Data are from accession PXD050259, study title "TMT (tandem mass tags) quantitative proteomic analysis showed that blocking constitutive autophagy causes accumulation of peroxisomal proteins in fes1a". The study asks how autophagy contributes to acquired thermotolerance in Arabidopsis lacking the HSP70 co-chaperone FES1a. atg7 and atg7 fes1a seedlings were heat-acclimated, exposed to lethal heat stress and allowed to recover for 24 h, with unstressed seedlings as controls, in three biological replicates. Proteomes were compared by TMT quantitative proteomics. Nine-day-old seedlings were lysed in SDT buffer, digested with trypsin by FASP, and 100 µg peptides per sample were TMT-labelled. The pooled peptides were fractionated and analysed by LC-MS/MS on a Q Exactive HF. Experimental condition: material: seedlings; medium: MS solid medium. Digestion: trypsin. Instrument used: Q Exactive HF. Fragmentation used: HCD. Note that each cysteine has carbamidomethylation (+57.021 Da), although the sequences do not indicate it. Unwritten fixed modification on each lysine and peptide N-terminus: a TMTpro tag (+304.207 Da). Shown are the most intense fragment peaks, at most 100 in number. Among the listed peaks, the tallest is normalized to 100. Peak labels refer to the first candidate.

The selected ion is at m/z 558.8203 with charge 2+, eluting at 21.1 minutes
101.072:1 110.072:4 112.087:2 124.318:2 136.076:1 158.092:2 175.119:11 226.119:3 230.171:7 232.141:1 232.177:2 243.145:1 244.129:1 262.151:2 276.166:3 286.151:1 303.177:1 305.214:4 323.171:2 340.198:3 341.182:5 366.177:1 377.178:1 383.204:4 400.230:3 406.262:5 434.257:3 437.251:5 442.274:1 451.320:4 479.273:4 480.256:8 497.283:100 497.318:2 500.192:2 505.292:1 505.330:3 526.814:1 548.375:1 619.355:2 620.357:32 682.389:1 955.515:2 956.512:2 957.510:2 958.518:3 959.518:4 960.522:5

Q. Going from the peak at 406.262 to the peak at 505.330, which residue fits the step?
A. They sit 99.068 apart, and that matches valine (V) (residue mass 99.068).

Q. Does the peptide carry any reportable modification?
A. No modifications to list.

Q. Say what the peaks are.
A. {"175.119": "y_1 +R", "303.177": "y_2 +Q", "400.230": "y_3 +P", "497.283": "y_4 +P", "406.262": "b_1 +T", "505.330": "b_2 +V", "620.357": "b_3 +D", "158.092": "y_1-NH3", "286.151": "y_2-NH3", "383.204": "y_3-NH3", "479.273": "y_4-H2O", "480.256": "y_4-NH3", "226.119": "int PQ", "323.171": "int PPQ", "101.072": "immonium Q", "112.087": "immonium R-NH3", "305.214": "tag ion"}

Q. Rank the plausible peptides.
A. TVDPPQR
Chance of being right: 99%